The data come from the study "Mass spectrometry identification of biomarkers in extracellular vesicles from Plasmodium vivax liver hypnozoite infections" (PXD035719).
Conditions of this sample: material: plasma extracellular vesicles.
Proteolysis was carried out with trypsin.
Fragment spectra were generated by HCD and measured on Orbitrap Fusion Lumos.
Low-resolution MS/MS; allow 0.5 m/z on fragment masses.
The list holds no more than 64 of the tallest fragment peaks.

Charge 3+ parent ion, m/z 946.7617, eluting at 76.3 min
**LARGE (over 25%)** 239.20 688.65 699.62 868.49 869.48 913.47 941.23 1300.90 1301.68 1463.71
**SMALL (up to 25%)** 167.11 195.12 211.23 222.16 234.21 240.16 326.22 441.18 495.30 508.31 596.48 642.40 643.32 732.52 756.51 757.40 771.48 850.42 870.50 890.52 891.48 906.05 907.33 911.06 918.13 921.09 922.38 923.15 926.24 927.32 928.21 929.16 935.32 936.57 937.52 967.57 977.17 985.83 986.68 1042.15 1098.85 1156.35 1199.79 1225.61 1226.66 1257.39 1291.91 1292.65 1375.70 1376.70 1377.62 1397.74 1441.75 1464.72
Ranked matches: {"THSDSDILTNIEDPSSHVPEFSSSSK and a sodium ion in place of a proton (+21.982 Da), position not fixed by the fragments": "probable"}
Fragment matches: y2 = 234.21, y5 = 495.30, y6 = 642.40, y7 = 771.48, y8 = 868.49, y9 = 967.57, y11^2 = 596.48, y13 = 1375.70, y13^2 = 688.65, y17^2 = 935.32, y19^2 = 1042.15, y21^2 = 1156.35, y22^2 = 1199.79, y23^2 = 1257.39, y24^2 = 1300.90, y25^3 = 913.47, b2 = 239.20, b3 = 326.22, b4 = 441.18, b6 = 643.32, b7 = 756.51, b13 = 1463.71, b13^2 = 732.52, b17^2 = 936.57, y8-18 = 850.42, a2 = 211.23, y18^2 or b18^2 = 985.83, y20^2 or b20^2 = 1098.85, precursor-18^3 = 941.23, b7 13C = 757.40, y13 13C = 1376.70, b13 13C = 1464.72